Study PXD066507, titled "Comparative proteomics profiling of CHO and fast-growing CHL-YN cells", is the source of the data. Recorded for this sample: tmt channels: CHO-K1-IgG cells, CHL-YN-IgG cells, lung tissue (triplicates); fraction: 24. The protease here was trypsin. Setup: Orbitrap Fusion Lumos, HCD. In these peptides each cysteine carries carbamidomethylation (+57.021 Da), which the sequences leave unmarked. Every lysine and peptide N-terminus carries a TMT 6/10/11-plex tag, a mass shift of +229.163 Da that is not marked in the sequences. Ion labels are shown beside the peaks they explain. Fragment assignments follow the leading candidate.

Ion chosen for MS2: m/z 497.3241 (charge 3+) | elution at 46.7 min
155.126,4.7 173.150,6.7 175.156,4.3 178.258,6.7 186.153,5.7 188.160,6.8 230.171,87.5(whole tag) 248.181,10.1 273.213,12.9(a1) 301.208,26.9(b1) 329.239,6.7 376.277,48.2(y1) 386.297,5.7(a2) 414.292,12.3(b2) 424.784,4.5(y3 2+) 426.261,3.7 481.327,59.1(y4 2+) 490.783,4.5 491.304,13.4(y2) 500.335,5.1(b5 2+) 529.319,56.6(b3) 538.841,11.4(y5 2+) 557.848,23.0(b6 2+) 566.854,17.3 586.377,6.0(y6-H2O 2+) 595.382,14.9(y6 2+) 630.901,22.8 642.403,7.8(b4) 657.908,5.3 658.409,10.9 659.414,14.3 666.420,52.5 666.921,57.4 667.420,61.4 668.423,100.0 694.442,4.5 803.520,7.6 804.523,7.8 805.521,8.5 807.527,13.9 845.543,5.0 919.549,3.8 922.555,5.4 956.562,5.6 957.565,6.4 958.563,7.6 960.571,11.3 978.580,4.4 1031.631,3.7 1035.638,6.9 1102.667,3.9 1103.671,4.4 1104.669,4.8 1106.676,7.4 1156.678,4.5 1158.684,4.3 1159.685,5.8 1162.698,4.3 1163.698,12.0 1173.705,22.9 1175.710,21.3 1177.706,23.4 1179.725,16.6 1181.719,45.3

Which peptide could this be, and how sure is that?
AIDLKDK
Probability: 99%
Alternative assignments: n/a

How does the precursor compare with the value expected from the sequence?
The theoretical value, m/z 497.3234, yields a relative error of +1.4 ppm.